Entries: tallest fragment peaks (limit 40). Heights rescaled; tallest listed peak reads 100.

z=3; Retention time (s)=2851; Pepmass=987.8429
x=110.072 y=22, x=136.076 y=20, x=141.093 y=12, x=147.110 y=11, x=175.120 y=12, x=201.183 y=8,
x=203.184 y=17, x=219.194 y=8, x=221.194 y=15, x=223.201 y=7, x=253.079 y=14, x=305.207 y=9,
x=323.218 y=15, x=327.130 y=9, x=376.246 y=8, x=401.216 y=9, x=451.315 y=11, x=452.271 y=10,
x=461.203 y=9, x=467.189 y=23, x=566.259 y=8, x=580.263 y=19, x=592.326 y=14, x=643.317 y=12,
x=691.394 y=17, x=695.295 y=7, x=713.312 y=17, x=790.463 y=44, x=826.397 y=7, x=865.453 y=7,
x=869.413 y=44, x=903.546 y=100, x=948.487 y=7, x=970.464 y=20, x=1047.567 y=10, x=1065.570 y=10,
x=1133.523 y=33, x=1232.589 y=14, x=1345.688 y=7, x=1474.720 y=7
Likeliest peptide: [iTRAQ8plex]-ATDVVIPNN[Deamidated]GTVELVYTPEGGQPER at M+1
Estimated confidence: favoured
Also possible: [iTRAQ8plex]-ATDVVIPN[Deamidated]NGTVELVYTPEGGQPER at M+1 (outside chance); [iTRAQ8plex]-ATDVVIPN[Deamidated]N[Deamidated]GTVELVYTPEGGQPER (outside chance)
The 1 Da shift has two readings: isotope or deamidation.
Species: Penaeus vannamei
Observed mass: 2960.507 Da (M+1 peak)
Fragment assignments (best match): y1 +R = 175.120, y3 +PE = 401.216, y6 +GGQ = 643.317, y8 +PE = 869.413, y9 +T = 970.464, y10 +Y = 1133.523, y11 +V = 1232.589, y12 +L = 1345.688, y13 +E = 1474.720, b1 +[iTRAQ8plex]-A = 376.246, b3 +TD = 592.326, b4 +V = 691.394, b5 +V = 790.463, b6 +I = 903.546, internal PNN[Deamidated] = 327.130, internal PEGGQP = 566.259, imm. Y = 136.076

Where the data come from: Origin (species): Penaeus vannamei. Protease used: trypsin. Instrument: Q Exactive HF.